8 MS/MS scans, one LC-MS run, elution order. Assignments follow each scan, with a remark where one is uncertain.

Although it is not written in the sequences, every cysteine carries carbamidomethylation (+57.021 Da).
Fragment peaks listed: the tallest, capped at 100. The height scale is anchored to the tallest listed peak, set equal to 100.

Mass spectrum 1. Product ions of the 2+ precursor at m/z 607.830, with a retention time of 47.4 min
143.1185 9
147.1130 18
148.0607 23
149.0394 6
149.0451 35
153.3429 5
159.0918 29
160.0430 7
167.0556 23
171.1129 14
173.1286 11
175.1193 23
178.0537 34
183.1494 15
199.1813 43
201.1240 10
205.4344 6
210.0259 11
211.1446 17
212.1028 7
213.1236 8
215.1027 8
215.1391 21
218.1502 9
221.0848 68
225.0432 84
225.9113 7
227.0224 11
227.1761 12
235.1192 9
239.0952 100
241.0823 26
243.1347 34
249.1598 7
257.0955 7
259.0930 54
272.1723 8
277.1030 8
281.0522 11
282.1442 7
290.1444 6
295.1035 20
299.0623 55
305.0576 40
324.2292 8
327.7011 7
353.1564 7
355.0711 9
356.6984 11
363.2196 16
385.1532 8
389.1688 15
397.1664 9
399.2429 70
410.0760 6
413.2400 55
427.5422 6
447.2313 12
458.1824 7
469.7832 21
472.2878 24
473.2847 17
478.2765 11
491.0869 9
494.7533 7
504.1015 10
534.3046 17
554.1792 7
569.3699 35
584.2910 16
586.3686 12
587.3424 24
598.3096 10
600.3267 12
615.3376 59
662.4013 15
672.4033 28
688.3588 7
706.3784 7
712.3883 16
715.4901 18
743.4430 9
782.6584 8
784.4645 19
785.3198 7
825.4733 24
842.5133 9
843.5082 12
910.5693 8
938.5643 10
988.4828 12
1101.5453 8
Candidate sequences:
1) LLNHHPLLEE (confidence 0.99)
Modified residues: none | Chemical formula: C55H87N15O16 | Backbone bonds with an ion: 7 of 9 | Specificity: one end was not made by the enzyme | Residues the ladder does not order: N3-H4
Annotated peaks: 148.06 y1+, 199.18 a2+, 227.18 b2+, 259.09 y2-H2O+, 277.10 y2+, 324.23 int. PLL, 356.70 b6++, 389.17 int. NHH, 413.24 b7++, 469.78 b8++, 478.28 b4+, 494.75 y8++, 534.30 b9++, 587.34 a5+, 598.31 b5-NH3+, 600.33 y5+, 615.34 b5+, 712.39 b6+, 825.47 b7+, 910.57 a8+, 938.56 b8+, 988.48 y8+

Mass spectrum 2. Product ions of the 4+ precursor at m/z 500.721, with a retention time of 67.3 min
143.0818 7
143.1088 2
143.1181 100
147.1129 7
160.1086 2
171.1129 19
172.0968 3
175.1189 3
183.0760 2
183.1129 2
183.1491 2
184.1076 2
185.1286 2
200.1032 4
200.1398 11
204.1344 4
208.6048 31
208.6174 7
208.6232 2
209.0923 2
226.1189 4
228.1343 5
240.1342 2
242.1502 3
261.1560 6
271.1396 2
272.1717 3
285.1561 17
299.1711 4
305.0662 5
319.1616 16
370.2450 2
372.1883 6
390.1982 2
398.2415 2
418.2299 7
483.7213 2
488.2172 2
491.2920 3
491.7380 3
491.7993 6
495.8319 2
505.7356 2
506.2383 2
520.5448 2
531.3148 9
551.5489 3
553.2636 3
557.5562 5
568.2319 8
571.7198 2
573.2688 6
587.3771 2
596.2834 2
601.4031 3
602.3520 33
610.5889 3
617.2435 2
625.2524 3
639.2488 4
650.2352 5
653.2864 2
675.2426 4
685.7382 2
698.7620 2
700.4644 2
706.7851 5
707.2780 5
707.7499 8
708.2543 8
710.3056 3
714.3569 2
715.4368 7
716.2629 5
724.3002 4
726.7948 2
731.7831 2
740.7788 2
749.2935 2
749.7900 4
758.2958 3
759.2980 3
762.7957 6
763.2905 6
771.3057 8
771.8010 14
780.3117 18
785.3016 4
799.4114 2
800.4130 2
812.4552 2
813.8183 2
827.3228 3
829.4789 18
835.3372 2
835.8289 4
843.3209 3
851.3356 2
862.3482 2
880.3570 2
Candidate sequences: unidentified

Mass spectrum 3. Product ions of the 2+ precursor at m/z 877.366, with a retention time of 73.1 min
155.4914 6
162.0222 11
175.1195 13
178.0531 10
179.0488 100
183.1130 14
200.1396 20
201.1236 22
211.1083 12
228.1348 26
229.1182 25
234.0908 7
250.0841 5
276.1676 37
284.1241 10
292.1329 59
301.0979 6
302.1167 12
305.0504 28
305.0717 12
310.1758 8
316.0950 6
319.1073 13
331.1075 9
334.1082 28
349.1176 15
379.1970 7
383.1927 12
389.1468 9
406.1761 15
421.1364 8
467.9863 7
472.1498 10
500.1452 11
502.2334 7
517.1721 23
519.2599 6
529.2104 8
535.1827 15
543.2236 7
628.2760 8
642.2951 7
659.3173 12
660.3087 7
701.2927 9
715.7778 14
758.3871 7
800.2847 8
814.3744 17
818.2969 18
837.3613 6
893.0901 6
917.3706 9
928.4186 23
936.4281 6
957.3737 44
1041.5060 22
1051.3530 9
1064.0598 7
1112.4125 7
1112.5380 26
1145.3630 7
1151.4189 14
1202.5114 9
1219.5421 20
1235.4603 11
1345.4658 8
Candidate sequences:
1) GEM[Oxidation]SNPGEVCSALNLC (confidence 0.99)
Modified residues: oxidation on M3 | Chemical formula: C68H112N20O28S3 | Backbone bonds with an ion: 9 of 15 | Specificity: one end was not made by the enzyme | Residues the ladder does not order: G1-M3, P6-E8, C10-A12
Annotated peaks: 179.05 y1+, 284.12 int. PGE, 292.13 y2+, 301.10 int. CSA-H2O, 316.10 b3-H2O+, 319.11 int. CSA, 331.11 int. M[Oxidation]SN-H2O, 334.11 b3+, 349.12 int. M[Oxidation]SN, 383.19 int. PGEV, 389.15 y3-NH3+, 406.18 y3+, 421.14 b4+, 502.23 y4-NH3+, 517.17 b5-H2O+, 519.26 y4+, 535.18 b5+, 543.22 int. PGEVC, 659.32 y6-H2O+, 660.31 y6-NH3+, 800.28 b8-H2O+, 818.30 b8+, 837.36 y7+, 917.37 b9+, 936.43 y8+, 1202.51 y11-NH3+, 1219.54 y11+, 1235.46 b12+

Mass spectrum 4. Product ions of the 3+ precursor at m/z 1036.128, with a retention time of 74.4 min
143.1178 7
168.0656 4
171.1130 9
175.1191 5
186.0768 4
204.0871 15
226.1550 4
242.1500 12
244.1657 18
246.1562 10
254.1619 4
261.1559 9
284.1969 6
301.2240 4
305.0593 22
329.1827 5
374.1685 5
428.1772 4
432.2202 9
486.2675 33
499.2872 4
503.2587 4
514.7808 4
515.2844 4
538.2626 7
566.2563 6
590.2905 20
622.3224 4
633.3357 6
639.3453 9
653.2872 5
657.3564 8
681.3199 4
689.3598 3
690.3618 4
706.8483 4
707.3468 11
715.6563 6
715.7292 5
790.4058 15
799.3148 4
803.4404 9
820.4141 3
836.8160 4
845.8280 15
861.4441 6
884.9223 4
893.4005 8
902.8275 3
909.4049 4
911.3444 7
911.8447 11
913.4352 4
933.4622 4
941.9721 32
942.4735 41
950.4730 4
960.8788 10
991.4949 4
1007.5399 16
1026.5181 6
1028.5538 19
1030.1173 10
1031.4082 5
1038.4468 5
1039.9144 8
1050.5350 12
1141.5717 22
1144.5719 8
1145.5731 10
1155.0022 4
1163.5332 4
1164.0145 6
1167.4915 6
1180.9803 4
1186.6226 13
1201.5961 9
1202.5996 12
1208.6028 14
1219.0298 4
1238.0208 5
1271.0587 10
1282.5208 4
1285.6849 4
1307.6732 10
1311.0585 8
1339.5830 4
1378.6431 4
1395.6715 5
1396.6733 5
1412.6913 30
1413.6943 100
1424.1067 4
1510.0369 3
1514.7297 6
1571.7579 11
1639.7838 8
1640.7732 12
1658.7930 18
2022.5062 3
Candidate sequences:
1) GELEHSQQEEDGEEAMVGTPQGLFPQGGK with a sodium ion in place of a proton (+21.982 Da) (unlocalised) (confidence 0.90)
Annotated peaks: 261.16 y3+, 486.27 y5+, 514.78 y10++, 515.28 y10++ isotope, 538.26 a5+, 566.26 b5+, 633.34 y6+, 653.29 b6+, 803.44 y8+, 836.82 b15-H2O++, 845.83 b15++, 902.83 b16-NH3++, 909.40 b8+, 911.34 b16++, 911.84 b16++ isotope, 960.88 b17++, 1028.55 y10+, 1030.12 prec-H2O+++, 1031.41 b19-NH3++, 1038.45 b9+, 1039.91 b19++, 1155.00 y22-NH3++, 1167.49 b10+, 1180.98 b22++, 1186.62 y12+, 1219.03 y23-NH3++, 1271.06 y24++, 1282.52 b11+, 1285.68 y13+, 1311.06 b24++, 1339.58 y25++

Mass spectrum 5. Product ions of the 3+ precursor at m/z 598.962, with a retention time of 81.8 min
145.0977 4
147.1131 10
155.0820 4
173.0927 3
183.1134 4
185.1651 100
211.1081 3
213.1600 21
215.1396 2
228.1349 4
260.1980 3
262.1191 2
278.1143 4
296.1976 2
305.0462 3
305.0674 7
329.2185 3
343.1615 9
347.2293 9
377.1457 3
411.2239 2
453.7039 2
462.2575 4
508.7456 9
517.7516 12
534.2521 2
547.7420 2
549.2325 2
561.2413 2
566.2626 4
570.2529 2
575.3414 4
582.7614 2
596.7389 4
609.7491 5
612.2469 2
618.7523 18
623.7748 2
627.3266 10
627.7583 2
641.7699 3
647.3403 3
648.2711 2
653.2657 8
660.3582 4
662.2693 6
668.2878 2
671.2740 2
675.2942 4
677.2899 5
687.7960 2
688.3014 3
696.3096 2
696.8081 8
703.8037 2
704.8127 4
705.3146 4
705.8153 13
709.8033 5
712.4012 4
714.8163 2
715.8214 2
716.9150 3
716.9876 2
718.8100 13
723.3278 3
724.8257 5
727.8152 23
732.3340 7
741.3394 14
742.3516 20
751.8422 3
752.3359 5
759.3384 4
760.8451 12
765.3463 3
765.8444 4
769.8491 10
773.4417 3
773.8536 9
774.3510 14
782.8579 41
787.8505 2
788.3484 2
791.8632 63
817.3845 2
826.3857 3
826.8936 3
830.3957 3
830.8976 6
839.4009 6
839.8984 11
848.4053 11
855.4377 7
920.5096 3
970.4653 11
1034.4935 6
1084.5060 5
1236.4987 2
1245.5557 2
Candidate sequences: none found

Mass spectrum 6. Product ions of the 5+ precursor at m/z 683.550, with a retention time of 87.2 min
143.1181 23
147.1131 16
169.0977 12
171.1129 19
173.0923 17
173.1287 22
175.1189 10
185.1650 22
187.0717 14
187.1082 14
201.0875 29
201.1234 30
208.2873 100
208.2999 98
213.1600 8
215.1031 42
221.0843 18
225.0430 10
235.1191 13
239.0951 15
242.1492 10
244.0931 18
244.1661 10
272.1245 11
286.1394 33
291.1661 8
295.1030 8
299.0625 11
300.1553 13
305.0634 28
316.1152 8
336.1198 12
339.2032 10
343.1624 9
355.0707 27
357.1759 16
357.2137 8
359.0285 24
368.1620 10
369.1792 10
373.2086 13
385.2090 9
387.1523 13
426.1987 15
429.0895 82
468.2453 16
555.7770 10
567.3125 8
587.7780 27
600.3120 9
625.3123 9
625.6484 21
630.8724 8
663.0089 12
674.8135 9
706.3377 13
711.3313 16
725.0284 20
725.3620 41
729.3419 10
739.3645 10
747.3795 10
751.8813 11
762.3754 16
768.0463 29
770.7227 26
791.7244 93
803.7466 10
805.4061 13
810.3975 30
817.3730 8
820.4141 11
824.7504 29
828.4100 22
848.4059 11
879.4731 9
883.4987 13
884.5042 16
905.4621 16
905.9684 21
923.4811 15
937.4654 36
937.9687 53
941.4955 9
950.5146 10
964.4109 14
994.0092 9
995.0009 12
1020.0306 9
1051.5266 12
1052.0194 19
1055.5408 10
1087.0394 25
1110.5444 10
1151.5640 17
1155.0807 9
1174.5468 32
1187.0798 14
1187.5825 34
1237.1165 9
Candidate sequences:
1) VDAVTVDGALVAEADLPHHSLKPIM[Oxidation]AEYYGSK picked at isotope +1 (confidence 0.99)
Modified residues: oxidation on M25 | Chemical formula: C152H238N38O49S | Backbone bonds with an ion: 18 of 31 | Residues the ladder does not order: V1-D2, T5-A9, P17-H18, S20-K22, P23-I24, A26-Y29, G30-S31
Annotated peaks: 147.11 y1+, 187.11 a2+, 215.10 b2+, 242.15 int. GAL, 244.09 int. DGA, 272.12 int. VDG, 286.14 b3+, 291.17 y3+, 300.16 int. VAE, 316.12 int. EAD, 343.16 int. VDGA, 357.18 int. DGAL, 357.21 a4+, 385.21 b4+, 387.15 int. AEAD, 468.25 b5-H2O+, 555.78 y10-CH4SO++, 567.31 b6-H2O+, 587.78 y10++, 625.31 y16+++, 625.65 y16+++ isotope, 663.01 y17+++, 725.03 y19+++, 725.36 y19+++ isotope, 739.36 b8-H2O+, 751.88 y13++, 768.05 y20+++, 791.72 y21+++, 810.40 b9-H2O+, 817.37 y7+, 820.41 y14++, 824.75 y22+++, 828.41 b9+, 923.48 b10-H2O+, 937.47 y16++, 937.97 y16++ isotope, 941.50 b10+, 964.41 y8+, 994.01 y17++, 1051.53 y18++, 1052.02 y18++ isotope, 1087.04 y19++, 1110.54 y10-CH4SO+, 1151.56 y20++, 1155.08 y21-CH4SO++, 1174.55 y10+, 1187.08 y21++, 1187.58 y21++ isotope

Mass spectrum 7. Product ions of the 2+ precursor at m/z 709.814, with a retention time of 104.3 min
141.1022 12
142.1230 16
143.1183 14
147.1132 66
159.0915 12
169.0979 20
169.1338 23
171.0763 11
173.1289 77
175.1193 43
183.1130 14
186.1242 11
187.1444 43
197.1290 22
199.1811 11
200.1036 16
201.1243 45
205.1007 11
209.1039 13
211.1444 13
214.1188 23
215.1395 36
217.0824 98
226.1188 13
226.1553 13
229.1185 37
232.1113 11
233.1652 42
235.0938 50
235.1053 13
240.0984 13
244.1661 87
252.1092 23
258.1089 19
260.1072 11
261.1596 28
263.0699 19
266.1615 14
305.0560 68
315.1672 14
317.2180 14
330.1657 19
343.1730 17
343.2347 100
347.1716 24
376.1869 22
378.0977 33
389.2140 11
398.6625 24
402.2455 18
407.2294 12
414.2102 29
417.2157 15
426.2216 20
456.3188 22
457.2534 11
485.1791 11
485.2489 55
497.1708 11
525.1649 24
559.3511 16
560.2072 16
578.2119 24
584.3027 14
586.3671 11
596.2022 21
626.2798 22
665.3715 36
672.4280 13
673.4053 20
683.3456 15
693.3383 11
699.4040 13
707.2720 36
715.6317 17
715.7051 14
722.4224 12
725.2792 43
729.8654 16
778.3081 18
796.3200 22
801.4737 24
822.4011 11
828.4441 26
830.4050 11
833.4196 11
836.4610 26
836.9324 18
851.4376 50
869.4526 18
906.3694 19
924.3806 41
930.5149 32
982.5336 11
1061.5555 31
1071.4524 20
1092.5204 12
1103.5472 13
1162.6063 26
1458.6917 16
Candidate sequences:
1) TVM[Oxidation]DDFAQFLDT (confidence 0.99)
Modified residues: oxidation on M3 | Chemical formula: C62H91N13O23S | Backbone bonds with an ion: 7 of 11 | Specificity: one end was not made by the enzyme | Residues the ladder does not order: T1-V2, M3-D5, D11-T12
Annotated peaks: 173.13 a2+, 183.11 b2-H2O+, 201.12 b2+, 217.08 y2-H2O+, 235.09 y2+, 330.17 y3-H2O+, 347.17 int. FAQ, 376.19 int. FLD, 378.10 int. M[Oxidation]DD, 525.16 int. M[Oxidation]DDF, 560.21 b5-H2O+, 578.21 b5+, 707.27 b6-H2O+, 725.28 b6+, 778.31 b7-H2O+, 796.32 b7+, 906.37 b8-H2O+, 924.38 b8+, 1071.45 b9+

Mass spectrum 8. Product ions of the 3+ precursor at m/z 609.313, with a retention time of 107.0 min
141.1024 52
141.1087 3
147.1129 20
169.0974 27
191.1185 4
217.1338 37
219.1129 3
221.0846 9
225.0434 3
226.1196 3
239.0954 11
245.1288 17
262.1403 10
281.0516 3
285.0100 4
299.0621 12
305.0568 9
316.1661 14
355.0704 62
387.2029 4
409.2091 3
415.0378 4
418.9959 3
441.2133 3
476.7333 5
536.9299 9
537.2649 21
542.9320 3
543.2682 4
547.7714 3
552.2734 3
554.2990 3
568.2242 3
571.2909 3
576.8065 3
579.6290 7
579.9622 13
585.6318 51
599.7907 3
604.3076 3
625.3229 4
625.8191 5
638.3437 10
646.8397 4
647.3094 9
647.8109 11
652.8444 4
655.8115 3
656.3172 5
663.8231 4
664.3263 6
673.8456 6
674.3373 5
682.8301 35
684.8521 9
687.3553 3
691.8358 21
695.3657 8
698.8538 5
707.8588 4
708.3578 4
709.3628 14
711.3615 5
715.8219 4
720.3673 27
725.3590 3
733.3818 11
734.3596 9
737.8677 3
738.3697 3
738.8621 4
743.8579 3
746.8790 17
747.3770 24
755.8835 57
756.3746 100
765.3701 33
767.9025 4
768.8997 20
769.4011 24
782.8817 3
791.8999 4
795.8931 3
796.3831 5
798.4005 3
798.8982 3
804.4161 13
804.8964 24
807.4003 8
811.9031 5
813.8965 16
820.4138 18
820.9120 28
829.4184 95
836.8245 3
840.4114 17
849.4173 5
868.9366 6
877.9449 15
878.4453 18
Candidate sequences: unassigned

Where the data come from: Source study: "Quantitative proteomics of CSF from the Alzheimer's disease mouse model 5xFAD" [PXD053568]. The sample material stems from Mus musculus. The study tests how amyloid pathology in the 5xFAD Alzheimer's disease mouse model changes the cerebrospinal fluid proteome, using an improved CSF collection method. CSF from 7-month-old 5xFAD mice and wild-type littermates (n = 5 each) was analysed by label-free LC-MS/MS with both data-dependent and data-independent acquisition. The sample: material: cerebrospinal fluid. Digested with trypsin. These are HCD spectra acquired on Q Exactive HF.